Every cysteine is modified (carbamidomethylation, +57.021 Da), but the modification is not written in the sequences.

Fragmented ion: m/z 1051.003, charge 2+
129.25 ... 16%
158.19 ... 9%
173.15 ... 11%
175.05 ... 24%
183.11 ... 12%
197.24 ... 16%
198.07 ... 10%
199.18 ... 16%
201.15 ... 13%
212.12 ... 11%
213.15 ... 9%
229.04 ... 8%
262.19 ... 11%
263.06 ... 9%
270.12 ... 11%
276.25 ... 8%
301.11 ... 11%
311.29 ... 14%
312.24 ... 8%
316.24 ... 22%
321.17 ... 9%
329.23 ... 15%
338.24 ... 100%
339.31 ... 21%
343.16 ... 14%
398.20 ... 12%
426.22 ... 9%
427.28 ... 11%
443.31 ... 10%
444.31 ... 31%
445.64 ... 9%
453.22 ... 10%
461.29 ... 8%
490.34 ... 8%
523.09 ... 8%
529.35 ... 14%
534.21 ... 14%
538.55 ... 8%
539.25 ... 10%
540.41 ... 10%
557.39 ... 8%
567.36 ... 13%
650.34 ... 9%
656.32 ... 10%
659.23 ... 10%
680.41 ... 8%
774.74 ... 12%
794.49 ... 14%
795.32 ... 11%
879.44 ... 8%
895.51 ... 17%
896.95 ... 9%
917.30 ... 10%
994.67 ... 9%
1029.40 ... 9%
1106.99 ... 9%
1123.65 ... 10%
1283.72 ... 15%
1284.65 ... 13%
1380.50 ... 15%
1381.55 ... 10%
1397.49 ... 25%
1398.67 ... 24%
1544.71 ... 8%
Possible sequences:
#1 KSLDLFNCEVTNLNDYR: 99%
Mods: only the fixed ones
Chemical formula: C90H141N25O31S
Backbone bonds with an ion: 14 of 16
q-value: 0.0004
Neutral mass: 2099.991 Da
Peptide ends: one end was not made by the enzyme
Order not shown by the fragments: K1-L3
Fragment matches: y1-NH3 at 158.19; y1 at 175.05; b2-NH3 at 199.18; a3 at 301.11; b3-H2O at 311.29; y2-NH3 at 321.17; b3 at 329.23; y2 at 338.24; b4-H2O at 426.22; b4-NH3 at 427.28; b4 at 444.31; y3 at 453.22; a5 at 529.35; b5-H2O at 539.25; b5 at 557.39; y4 at 567.36; y5 at 680.41; y6 at 794.49; y7 at 895.51; y8 at 994.67; y9 at 1123.65; y10 at 1283.72; y10 M+1 at 1284.65; y11 at 1397.49; y11 M+1 at 1398.67; y12 at 1544.71

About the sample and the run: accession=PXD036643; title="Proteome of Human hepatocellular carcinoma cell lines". Derived from Homo sapiens. The sample: run type: fraction series; strain: HCCLM3; material: cultured cells; health: hepatocellular carcinoma; medium: DMEM with 10% fetal bovine serum; extract: whole-cell lysate tryptic peptides, high-pH reversed-phase fractionated; fraction: 5. Protease: trypsin. Acquisition details: instrument Q Exactive HF, fragmentation HCD. MS2 resolution: low (0.5 m/z tolerance).